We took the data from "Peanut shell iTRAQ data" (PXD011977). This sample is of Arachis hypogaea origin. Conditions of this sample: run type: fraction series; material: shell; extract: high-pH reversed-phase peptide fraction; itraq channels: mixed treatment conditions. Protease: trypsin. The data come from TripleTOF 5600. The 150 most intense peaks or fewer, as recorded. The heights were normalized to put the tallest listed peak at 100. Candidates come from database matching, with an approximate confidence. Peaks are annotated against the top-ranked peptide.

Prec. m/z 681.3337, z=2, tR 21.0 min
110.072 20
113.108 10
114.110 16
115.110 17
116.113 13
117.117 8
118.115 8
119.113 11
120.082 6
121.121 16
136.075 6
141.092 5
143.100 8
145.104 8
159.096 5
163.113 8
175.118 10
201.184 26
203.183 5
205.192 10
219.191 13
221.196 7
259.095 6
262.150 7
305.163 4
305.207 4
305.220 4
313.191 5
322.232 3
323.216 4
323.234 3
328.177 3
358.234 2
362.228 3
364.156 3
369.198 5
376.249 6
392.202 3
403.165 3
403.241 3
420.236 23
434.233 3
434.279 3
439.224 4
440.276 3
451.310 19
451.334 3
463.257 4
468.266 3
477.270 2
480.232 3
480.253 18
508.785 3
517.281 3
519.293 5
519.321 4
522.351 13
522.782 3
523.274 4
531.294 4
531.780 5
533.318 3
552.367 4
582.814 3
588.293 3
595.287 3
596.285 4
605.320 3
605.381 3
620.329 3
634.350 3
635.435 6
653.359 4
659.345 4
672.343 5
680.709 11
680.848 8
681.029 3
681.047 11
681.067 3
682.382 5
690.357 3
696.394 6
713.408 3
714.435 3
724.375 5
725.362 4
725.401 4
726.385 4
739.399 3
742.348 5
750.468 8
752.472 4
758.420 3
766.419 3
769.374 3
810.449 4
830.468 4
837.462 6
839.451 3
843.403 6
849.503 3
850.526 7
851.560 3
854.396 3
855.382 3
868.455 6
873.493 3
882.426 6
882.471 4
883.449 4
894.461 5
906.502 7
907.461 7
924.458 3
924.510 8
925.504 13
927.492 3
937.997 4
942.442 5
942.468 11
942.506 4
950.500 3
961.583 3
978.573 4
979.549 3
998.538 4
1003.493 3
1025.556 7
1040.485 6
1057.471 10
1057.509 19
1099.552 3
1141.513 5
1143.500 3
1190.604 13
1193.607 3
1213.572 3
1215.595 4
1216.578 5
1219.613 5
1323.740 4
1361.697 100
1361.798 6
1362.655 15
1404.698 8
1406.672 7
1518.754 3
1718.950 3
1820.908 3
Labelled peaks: 1361.70 precursor+ | 420.24 b1+ | 480.25 y4+ | 115.11 reporter ion | 114.11 reporter ion | 121.12 reporter ion | 116.11 reporter ion | 119.11 reporter ion | 942.47 y8+ | 113.11 reporter ion | 175.12 y1+ | 117.12 reporter ion | 118.12 reporter ion | 843.40 y7+ | 1040.49 b7+ | 672.34 precursor-H2O++ | 742.35 y6+ | 305.16 y2-NH3+ | 519.32 b2+ | 305.21 tag ion | 882.47 b5+ | 392.20 y3-NH3+ | 595.29 y5+ | 924.46 y8-H2O+
Candidate sequences:
1. [iTRAQ8plex]-DVTFDASFR (90%)
Mods: an iTRAQ 8-plex tag on the N-terminus
Molecular formula: C54[13C]7H92N15[15N]O19
Theoretical neutral mass: 1360.6930 Da
Bond coverage: 7 of 8
Source protein: Phospholipase A-2-activating protein (Ahy_B03g068150, A0A445A8S8)
Residues: 536-544
Organism: Arachis hypogaea
Neutral mass: 1360.653 Da
Order taken from the database: A6-S7